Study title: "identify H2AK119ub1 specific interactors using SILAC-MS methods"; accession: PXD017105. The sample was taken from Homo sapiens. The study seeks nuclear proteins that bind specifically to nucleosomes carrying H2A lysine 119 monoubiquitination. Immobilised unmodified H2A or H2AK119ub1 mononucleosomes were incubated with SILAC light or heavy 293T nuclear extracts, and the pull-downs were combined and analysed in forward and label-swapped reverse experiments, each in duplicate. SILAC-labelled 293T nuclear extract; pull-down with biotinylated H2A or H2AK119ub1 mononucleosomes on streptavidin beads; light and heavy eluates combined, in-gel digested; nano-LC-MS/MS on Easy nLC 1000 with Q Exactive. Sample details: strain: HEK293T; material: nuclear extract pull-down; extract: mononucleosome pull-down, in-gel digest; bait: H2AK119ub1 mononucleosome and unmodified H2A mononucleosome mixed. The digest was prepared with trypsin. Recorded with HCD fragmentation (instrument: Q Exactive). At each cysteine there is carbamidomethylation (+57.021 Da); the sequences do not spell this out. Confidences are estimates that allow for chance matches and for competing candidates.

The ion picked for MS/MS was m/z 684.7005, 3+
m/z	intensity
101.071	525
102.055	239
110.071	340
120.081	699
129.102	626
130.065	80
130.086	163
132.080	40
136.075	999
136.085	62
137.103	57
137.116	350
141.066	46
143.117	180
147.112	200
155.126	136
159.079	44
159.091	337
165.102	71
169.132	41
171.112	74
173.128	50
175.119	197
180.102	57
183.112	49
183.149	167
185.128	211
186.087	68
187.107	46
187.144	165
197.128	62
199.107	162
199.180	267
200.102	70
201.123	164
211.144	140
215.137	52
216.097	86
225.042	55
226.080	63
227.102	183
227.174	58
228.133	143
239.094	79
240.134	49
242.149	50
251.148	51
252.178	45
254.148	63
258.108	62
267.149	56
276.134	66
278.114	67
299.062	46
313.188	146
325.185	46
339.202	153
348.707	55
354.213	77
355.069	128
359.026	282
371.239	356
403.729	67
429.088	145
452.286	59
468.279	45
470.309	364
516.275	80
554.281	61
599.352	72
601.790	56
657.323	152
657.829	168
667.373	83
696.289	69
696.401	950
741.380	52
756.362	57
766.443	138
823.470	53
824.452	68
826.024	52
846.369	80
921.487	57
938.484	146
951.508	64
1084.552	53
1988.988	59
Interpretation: LPLQSQVGQYNQPEVPVR
Certainty: 0.98
Close rivals: nothing close
Elemental formula: C91H146N26O28; Calculated monoisotopic mass: 2051.0800 Da; Intensity explained: 38%; Backbone bonds with an ion: 12 of 17
Fragment annotation:
  136.08 immonium Y
  696.40 y6+
  101.07 immonium Q
  470.31 y4+
  371.24 y3+
  102.06 immonium E
  175.12 y1+
  183.15 a2+
  339.20 int(PLQ)
  211.14 b2+
  766.44 b7+
  667.37 b6+
  354.21 y3-NH3+
  599.35 y5+
  824.45 y7+
  403.73 y7-H2O++
  951.51 b9+
  452.29 b4+
  921.49 y16++
  348.71 y6++
  1084.55 y9-NH3+
  823.47 b8+